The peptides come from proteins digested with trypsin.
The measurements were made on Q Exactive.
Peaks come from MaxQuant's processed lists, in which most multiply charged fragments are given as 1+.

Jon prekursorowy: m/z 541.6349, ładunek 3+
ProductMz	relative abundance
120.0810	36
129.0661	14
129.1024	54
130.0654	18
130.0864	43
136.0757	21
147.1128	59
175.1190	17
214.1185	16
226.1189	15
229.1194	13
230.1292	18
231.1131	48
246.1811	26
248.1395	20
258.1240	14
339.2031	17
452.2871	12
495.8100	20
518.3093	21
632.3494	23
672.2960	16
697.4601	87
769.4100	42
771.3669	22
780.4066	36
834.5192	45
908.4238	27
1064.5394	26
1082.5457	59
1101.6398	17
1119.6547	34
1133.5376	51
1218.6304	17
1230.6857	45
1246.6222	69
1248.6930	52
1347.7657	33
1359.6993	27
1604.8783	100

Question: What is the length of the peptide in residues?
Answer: Peptide length = 14 residues.

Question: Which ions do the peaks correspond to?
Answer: y1 +K 147.1128, y2 +V 246.1811, y6 697.4601, y7 +H 834.5192, y9++ +GV 495.8100, y10 +E 1119.6547, y11 +E 1248.6930, y12 +V 1347.7657, y1-H2O 129.1024, y1-NH3 130.0864, y10-H2O 1101.6398, y11-H2O 1230.6857, b2-H2O 258.1240, b6-H2O 672.2960, b7-H2O 771.3669, b8-H2O 908.4238, b10-H2O 1133.5376, b11-H2O 1246.6222, b12-H2O 1359.6993, a2 248.1395, internal PQ 226.1189, internal VE 229.1194, internal PQI 339.2031, internal PQII 452.2871, imm F 120.0810

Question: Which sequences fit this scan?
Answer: QFVEEGVHPQIIVK (prob. 99%)

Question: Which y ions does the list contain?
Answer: y1, y2, y6, y7, y9, y10, y11 and y12.

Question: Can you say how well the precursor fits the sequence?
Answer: By calculation the m/z is 541.6349, which means an error of 0.0 ppm.

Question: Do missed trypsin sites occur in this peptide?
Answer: No, none.